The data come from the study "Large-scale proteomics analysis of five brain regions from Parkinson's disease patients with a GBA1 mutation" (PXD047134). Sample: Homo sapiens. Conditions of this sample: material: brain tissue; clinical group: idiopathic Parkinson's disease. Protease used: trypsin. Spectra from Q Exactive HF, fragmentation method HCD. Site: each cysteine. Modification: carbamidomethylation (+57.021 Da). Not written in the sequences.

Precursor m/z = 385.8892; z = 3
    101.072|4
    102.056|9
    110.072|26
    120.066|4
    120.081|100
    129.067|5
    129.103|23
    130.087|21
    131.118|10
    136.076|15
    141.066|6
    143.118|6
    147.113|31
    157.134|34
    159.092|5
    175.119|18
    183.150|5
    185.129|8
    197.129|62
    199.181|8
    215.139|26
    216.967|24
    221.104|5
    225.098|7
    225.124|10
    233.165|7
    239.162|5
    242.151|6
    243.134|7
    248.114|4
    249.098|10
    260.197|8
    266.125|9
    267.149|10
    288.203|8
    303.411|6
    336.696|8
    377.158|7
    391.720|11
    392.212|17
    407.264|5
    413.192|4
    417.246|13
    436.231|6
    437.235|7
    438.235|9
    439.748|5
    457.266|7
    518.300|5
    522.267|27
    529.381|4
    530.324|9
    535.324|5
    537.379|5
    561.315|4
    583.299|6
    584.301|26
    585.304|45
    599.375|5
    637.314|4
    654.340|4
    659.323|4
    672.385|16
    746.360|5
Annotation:
mz,ion
147.113,y1
260.197,y2
407.264,y3
535.324,y4
672.385,y5
336.696,y5²⁺
457.266,y7²⁺
243.134,b2
129.103,y1-H2O
130.087,y1-NH3
518.300,y4-NH3
392.212,y6-NH3²⁺
225.124,b2-H2O
102.056,a1
215.139,a2
413.192,int. HQF
101.072,imm(Q)
110.072,imm(H)
120.081,imm(F)
Candidates:
1. ELLQHQFLK - very strong, 99%
Modified residues: none | Chemical formula: C54H86N14O14 | Theoretical neutral mass: 1154.6448 Da | Error: +0.8 ppm | Intensity explained: 40% | Protein match: Serine/threonine-protein kinase PAK 1 (PAK1, Q13153) | Species: Homo sapiens | Neutral mass: 1154.646 Da | Residues whose order the peaks leave open: E1-L2, L3-Q4